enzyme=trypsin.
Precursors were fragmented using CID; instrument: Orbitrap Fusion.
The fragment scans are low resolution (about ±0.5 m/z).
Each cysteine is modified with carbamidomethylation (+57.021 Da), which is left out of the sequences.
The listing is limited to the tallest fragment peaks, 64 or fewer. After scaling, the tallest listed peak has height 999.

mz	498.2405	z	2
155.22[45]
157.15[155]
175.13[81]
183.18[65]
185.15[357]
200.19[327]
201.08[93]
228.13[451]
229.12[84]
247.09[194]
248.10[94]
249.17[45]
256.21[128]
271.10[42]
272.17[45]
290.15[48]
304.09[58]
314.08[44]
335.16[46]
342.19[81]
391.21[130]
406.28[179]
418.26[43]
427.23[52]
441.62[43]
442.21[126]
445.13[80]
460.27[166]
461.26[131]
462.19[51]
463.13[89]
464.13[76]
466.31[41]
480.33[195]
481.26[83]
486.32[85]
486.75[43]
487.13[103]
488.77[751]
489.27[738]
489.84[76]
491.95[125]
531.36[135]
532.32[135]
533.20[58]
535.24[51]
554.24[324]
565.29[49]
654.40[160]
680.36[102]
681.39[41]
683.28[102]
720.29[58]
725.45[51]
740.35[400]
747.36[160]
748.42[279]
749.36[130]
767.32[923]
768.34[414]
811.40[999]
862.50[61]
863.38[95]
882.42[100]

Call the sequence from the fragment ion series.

Since the precursor at m/z 498.2405 has charge 2+, its neutral mass is 994.466 Da.

Beginning at water plus a proton (19.018), read the y ions from the C-terminus:
y1 175.13: +156.11 = R
y2 304.09: +128.96 = E
y3 391.21: +87.12 = S
y4 554.24: +163.03 = Y
y5 683.28: +129.04 = E
y6 740.35: +57.07 = G
y7 811.40: +71.05 = A
y8 882.42: +71.02 = A
Spacing between the final y ion and MH+: 113.05 = L/I

b ions, from the N-terminus, starting at a proton (1.007):
b2 185.15: +184.14 = a gap that may be A + L/I, or P + S (this step gives no order)
b3 256.21: +71.06 = A
b 442.21: +186.00 = a gap that may be W, or A + D, or E + G, or S + V (this step gives no order)

Assigned peptide LAAGEYSER, theoretical mass 994.472 Da. These steps cannot tell L from I.

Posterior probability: 99%
Interpreted peaks: {"y1 +R": 175.13, "y2 +E": 304.09, "y3 +S": 391.21, "y4 +Y": 554.24, "y5 +E": 683.28, "y5²⁺": 342.19, "y6 +G": 740.35, "y7 +A": 811.40, "y7²⁺": 406.28, "y8 +A": 882.42, "b2 +LA": 185.15, "b3 +A": 256.21, "b5 +GE": 442.21, "a3": 228.13, "a2 or y1-H2O": 157.15, "precursor-H2O²⁺": 488.77}